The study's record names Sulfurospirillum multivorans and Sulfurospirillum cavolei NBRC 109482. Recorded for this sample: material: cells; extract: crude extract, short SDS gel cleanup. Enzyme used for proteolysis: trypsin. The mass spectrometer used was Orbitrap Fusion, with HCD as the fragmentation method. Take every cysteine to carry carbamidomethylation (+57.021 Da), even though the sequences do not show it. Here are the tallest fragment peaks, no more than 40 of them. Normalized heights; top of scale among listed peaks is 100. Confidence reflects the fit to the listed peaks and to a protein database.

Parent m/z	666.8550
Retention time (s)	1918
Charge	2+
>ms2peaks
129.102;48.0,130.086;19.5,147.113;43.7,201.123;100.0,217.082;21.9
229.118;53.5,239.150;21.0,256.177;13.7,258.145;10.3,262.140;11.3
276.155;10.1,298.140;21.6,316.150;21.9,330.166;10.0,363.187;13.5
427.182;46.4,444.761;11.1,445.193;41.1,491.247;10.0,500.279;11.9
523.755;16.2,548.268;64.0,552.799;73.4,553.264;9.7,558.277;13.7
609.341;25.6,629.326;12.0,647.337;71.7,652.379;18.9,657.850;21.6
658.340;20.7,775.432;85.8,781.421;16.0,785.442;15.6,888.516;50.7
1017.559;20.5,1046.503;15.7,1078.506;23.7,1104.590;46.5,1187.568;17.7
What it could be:
#1 DLSEIKVGGASEK (confident, 99%)
Molecular formula: C56H97N15O22 | Monoisotopic mass: 1331.6933 Da | Matched intensity: 86% | Backbone bonds with an ion: 11 of 12 | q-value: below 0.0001 | From protein: Thiol peroxidase (tpx, A0AA86E3E9) | Taxon: Sulfurospirillum multivorans | Precursor neutral mass: 1331.695 Da | Order not fixed by the main ion series: G9-A10
Assigned peaks: 129.102: y1-H2O; 130.086: y1-NH3; 147.113: y1; 201.123: a2; 217.082: int SE; 229.118: b2; 258.145: y2-H2O; 276.155: y2; 298.140: b3-H2O; 316.150: b3; 330.166: int LSE; 363.187: y3; 427.182: b4-H2O; 444.761: y9++; 445.193: b4; 491.247: y5; 500.279: y10-H2O++; 548.268: y6; 552.799: y11++; 558.277: b5; 609.341: y12++; 629.326: y7-H2O; 647.337: y7; 657.850: parent-H2O++; 658.340: parent-NH3++; 775.432: y8; 785.442: b7; 888.516: y9; 1017.559: y10; 1104.590: y11
Probable co-eluting peptide: VRPIADEFGSDK [z=2] - 256.177: b2; 262.140: y2; 553.264: y5; 652.379: b6; 781.421: b7; 1078.506: y10; 1187.568: b11